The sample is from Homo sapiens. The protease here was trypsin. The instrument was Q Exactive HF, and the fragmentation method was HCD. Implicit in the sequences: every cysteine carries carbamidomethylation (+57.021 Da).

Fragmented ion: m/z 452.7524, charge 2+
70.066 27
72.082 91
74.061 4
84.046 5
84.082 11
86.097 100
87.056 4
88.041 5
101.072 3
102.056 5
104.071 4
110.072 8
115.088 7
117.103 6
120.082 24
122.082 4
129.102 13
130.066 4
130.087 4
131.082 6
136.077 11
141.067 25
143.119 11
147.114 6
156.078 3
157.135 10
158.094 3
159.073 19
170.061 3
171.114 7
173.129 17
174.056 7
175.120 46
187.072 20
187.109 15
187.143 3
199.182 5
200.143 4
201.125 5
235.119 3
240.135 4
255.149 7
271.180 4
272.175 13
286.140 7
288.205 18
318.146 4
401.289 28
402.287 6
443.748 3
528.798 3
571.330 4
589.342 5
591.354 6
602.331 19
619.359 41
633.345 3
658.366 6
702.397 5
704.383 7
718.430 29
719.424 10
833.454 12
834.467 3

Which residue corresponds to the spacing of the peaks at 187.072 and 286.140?
The gap is 99.068, which matches valine (V), residue mass 99.068.

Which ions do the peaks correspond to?
| m/z | ion |
|---|---|
| 175.120 | y_1 +R |
| 288.205 | y_2 +I |
| 401.289 | y_3 +L |
| 619.359 | y_4 +W(diox) |
| 718.430 | y_5 +V |
| 833.454 | y_6 +D |
| 187.072 | b_2 +AD |
| 286.140 | b_3 +V |
| 158.094 | y_1-NH3 |
| 271.180 | y_2-NH3 |
| 602.331 | y_4-NH3 |
| 443.748 | parent-H2O^2 |
| 318.146 | VW(diox) internal |
| 72.082 | imm. V |
| 86.097 | imm. L/I |
| 88.041 | imm. D |

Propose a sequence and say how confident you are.
ADVW(diox)LIR
Confidence in the match: 90%